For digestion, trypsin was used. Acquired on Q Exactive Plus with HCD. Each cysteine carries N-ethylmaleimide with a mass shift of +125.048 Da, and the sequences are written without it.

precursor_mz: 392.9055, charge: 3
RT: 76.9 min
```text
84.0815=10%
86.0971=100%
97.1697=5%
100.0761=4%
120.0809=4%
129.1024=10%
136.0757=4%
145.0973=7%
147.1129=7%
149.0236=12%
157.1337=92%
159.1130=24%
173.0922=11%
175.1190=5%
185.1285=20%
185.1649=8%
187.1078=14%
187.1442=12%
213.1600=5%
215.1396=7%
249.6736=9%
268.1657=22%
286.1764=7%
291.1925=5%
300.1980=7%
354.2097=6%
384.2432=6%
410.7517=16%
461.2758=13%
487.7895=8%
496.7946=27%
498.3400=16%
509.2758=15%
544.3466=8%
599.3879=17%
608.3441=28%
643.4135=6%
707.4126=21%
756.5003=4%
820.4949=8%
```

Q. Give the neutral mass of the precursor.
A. Neutral mass = 3 × (m/z − 1.00728) = 1175.695 Da.

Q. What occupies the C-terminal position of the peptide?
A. Residue: lysine (K).

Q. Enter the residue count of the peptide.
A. The peptide has 11 residues.

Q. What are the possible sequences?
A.
1. AIATLVVSM[Oxidation]KK | 0.99

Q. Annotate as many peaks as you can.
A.
y_1 147.1129
y_4 509.2758
y_5 608.3441
y_6 707.4126
y_6^2+ 354.2097
y_7 820.4949
y_7^2+ 410.7517
y_8^2+ 461.2758
y_9^2+ 496.7946
b_2 185.1285
y_1-H2O 129.1024
y_5-CH4SO 544.3466
y_6-CH4SO 643.4135
y_7-CH4SO 756.5003
y_9-H2O^2+ 487.7895
a_2 157.1337
internal AT-CO 145.0973
internal VS-CO 159.1130
internal AT 173.0922
internal LV-CO 185.1649
internal VS 187.1078
internal TL-CO 187.1442
internal LV 213.1600
internal TL 215.1396
internal IAT-H2O 268.1657
internal IAT 286.1764
K-NH3 immonium 84.0815
L/I immonium 86.0971

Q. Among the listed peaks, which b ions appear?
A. b2.

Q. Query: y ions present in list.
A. y1, y4, y5, y6, y7, y8 and y9.

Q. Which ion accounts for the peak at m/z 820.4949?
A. The signal at m/z 820.4949 is annotated y_7: the last 7 residues (LVVSMKK), charge 1+.